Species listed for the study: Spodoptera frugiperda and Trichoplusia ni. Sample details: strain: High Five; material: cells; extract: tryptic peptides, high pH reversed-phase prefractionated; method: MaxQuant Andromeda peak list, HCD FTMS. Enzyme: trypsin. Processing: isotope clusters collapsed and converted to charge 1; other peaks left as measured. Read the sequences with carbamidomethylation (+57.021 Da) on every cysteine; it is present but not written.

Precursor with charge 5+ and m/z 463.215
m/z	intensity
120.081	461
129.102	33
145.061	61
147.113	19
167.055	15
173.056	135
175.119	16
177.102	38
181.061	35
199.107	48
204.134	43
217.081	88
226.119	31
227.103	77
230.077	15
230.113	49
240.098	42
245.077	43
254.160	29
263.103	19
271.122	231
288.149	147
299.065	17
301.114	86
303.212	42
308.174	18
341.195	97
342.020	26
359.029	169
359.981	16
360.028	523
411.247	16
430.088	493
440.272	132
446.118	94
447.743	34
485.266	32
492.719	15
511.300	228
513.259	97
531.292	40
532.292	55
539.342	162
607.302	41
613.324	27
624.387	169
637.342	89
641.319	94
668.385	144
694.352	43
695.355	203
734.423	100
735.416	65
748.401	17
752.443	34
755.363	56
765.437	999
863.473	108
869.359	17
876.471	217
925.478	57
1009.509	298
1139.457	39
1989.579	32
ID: MRPQQNGGDDGFDEPEVHRK - 99%
Modifications: none | Molecular formula: C95H146N32O34S | Theoretical neutral mass: 2311.0400 Da | Bonds covered: 14 of 19 | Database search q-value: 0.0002 | Precursor neutral mass: 2311.039 Da | Order taken from the database: M1-R2, P3-Q4, G7-D9, G11-F12
Assigned peaks:
120.081,imm F
129.102,y1-H2O
145.061,internal GD-CO
147.113,y1
173.056,internal GD
199.107,internal EP-CO
217.081,internal DE-CO
226.119,internal PQ
227.103,internal EP
230.077,internal GGD
245.077,internal DE
254.160,internal RP
263.103,internal FD
271.122,b2-NH3
288.149,b2
303.212,y2
440.272,y3
447.743,y7²⁺
485.266,a4
492.719,b9²⁺
513.259,b4
539.342,y4
607.302,y10²⁺
613.324,a5
641.319,b5
668.385,y5
755.363,b6
765.437,y6
876.471,y7-H2O
1009.509,y8
1139.457,b11-NH3